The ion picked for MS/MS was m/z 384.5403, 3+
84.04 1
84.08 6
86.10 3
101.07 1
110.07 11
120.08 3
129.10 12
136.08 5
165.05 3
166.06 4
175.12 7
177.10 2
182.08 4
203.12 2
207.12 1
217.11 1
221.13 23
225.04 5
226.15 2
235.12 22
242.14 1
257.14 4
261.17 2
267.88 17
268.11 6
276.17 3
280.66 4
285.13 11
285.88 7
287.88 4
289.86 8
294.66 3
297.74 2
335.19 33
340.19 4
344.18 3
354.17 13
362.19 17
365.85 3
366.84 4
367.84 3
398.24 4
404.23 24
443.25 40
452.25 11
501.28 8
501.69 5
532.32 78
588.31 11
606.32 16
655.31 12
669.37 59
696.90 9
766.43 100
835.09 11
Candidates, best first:
1) TFHPHKQTR (0.99)
Chemical formula: C51H78N18O13
Calculated mass: 1150.5996 Da
Precursor mass error: -0.4 ppm
Bond coverage: 7 of 8
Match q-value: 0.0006
Species: Mus musculus
Peptide ends: one end was not made by the enzyme
Peak annotations:
84.04 1 Q-NH3 immonium
84.08 6 K-NH3 immonium
86.10 3 unknown
101.07 1 Q immonium
110.07 11 H immonium
120.08 3 F immonium
129.10 12 unknown
136.08 5 unknown
165.05 3 unknown
166.06 4 unknown
175.12 7 y1+
177.10 2 unknown
182.08 4 unknown
203.12 2 unknown
207.12 1 internal-HP-CO
217.11 1 unknown
221.13 23 a2+
225.04 5 unknown
226.15 2 unknown
235.12 22 internal-HP
242.14 1 unknown
257.14 4 internal-FH-CO
261.17 2 unknown
267.88 17 unknown
268.11 6 unknown
276.17 3 y2+
280.66 4 unknown
285.13 11 internal-FH
285.88 7 unknown
287.88 4 unknown
289.86 8 unknown
294.66 3 unknown
297.74 2 unknown
335.19 33 y5++
340.19 4 unknown
344.18 3 unknown
354.17 13 unknown
362.19 17 unknown
365.85 3 unknown
366.84 4 unknown
367.84 3 unknown
398.24 4 unknown
404.23 24 y3+
443.25 40 y7-H2O++
452.25 11 y7++
501.28 8 unknown
501.69 5 unknown
532.32 78 y4+
588.31 11 unknown
606.32 16 unknown
655.31 12 unknown
669.37 59 y5+
696.90 9 unknown
766.43 100 y6+
835.09 11 unknown

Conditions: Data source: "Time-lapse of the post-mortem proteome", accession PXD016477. The sample material stems from Mus musculus. Experimental condition: strain: CBB6F1; material: mandible (dentary); genotype: wild type; treatment: post-mortem at 21 °C; time: 24 h post-mortem. Proteins were proteolysed with trypsin. These spectra were measured on Q Exactive.